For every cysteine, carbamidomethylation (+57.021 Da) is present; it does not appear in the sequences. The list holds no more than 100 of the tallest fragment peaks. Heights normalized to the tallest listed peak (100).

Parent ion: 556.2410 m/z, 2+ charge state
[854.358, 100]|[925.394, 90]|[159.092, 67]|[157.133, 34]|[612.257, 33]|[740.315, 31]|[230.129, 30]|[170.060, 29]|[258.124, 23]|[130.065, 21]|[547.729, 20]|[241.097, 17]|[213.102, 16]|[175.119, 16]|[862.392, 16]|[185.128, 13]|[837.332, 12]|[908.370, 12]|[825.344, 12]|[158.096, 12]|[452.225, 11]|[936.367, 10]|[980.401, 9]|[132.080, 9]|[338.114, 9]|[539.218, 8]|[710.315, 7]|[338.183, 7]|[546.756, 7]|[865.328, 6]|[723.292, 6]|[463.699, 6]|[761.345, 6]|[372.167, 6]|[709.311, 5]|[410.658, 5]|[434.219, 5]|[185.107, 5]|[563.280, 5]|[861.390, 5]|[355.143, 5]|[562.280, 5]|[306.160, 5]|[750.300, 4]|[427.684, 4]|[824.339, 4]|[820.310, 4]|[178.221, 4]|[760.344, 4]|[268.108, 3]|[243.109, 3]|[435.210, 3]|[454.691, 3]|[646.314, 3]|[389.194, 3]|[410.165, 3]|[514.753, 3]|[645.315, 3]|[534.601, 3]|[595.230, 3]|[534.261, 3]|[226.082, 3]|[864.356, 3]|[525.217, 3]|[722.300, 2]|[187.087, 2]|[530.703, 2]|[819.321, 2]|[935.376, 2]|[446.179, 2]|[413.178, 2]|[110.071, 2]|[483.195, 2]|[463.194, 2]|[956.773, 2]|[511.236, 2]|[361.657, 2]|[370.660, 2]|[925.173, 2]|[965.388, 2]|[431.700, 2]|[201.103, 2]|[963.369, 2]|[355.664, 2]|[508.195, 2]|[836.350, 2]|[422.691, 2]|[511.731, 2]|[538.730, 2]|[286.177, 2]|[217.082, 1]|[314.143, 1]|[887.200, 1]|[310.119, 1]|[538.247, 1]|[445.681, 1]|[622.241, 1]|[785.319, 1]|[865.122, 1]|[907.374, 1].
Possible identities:
* WANQCNYR [firm]
Mods: only the fixed ones | Formula: C47H66N16O14S | Theoretical neutral mass: 1110.4665 Da | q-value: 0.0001 | Measured neutral mass: 1110.467 Da | Order taken from the database: none
Fragment ions:
175.119	y(1)+ +R
338.183	y(2)+ +Y
452.225	y(3)+ +N
612.257	y(4)+ +C
740.315	y(5)+ +Q
370.660	y(5)++
854.358	y(6)+ +N
427.684	y(6)++
925.394	y(7)+ +A
258.124	b(2)+ +WA
372.167	b(3)+ +N
595.230	y(4)-NH3+
723.292	y(5)-NH3+
837.332	y(6)-NH3+
908.370	y(7)-NH3+
454.691	y(7)-NH3++
355.143	b(3)-NH3+
483.195	b(4)-NH3+
230.129	a(2)+
547.729	p-NH3++
243.109	NQ internal
159.092	immonium W

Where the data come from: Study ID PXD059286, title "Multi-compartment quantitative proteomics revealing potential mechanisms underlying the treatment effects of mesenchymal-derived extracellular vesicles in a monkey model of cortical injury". The sample was obtained from Macaca mulatta. Recorded for this sample: material: depleted plasma; health: cortical injury of primary motor cortex; time: 14 days after injury (before second infusion). Proteolysis was carried out with trypsin. The instrument in this experiment was Orbitrap Fusion Lumos; ions were fragmented by HCD.